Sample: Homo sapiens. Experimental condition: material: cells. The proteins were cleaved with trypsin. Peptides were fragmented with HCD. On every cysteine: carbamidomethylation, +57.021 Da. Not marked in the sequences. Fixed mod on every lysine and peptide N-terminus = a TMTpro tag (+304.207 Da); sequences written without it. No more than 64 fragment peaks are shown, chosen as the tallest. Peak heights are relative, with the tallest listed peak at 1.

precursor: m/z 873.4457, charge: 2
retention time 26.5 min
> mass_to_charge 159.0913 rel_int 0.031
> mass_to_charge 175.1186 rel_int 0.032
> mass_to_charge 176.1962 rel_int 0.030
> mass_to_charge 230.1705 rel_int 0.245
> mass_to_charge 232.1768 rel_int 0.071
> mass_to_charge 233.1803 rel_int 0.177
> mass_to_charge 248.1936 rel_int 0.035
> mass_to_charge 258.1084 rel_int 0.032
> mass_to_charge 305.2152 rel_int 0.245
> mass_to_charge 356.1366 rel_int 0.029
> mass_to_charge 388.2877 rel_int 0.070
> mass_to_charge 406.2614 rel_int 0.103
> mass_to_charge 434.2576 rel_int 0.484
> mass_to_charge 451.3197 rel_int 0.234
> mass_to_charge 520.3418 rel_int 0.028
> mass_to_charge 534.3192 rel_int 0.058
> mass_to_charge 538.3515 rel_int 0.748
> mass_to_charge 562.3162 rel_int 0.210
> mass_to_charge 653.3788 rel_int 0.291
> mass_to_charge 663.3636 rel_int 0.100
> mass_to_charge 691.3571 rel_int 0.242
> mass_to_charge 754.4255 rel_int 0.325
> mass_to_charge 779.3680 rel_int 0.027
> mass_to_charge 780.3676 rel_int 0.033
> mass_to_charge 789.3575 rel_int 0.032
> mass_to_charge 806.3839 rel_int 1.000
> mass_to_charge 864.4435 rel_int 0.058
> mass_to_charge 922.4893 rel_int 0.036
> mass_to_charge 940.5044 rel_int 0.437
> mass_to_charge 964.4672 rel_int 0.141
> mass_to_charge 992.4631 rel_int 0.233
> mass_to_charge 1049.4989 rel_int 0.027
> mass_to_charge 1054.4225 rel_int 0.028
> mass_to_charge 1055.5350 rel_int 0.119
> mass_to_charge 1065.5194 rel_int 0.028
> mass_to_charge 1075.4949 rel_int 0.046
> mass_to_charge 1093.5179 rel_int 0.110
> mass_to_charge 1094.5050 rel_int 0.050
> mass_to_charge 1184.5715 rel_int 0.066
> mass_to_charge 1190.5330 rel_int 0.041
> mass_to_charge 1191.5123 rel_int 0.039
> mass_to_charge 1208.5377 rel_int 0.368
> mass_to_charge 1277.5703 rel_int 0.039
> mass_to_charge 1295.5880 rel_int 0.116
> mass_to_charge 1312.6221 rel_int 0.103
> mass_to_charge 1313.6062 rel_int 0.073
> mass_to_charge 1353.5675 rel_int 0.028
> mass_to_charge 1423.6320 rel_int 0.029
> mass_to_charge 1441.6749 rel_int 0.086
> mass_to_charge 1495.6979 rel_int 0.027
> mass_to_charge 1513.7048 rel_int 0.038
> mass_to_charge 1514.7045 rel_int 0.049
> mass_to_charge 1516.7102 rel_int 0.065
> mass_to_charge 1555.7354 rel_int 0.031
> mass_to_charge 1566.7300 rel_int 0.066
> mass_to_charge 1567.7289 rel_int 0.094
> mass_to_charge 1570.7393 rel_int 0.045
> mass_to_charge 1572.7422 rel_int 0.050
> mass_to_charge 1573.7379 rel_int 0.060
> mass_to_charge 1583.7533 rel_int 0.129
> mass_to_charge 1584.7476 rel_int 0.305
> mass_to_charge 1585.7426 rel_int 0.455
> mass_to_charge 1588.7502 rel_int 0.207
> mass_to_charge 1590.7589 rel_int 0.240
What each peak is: 159.09 [W immonium]; 258.11 [QE internal]; 305.22 [tag ion]; 406.26 [a1]; 434.26 [b1]; 451.32 [y1]; 520.34 [y2-H2O]; 534.32 [a2]; 538.35 [y2]; 562.32 [b2]; 653.38 [y3]; 663.36 [a3]; 691.36 [b3]; 754.43 [y4]; 789.36 [b4-NH3]; 806.38 [b4]; 864.44 [parent-H2O++]; 922.49 [y5-H2O]; 940.50 [y5]; 964.47 [a5]; 992.46 [b5]; 1055.54 [y6]; 1065.52 [a6]; 1075.49 [b6-H2O]; 1093.52 [b6]; 1184.57 [y7]; 1190.53 [b7-H2O]; 1191.51 [b7-NH3]; 1208.54 [b7]; 1277.57 [b8-H2O]; 1312.62 [y8]
Leading candidate: EQEDWTDSK [99%]
Chemical formula: C63[13C]14H118N14[15N]4O27
Theoretical neutral mass: 1744.8765 Da
Cleavages seen: 8 of 8
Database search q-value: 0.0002
Organism: Homo sapiens
Measured neutral mass: 1744.877 Da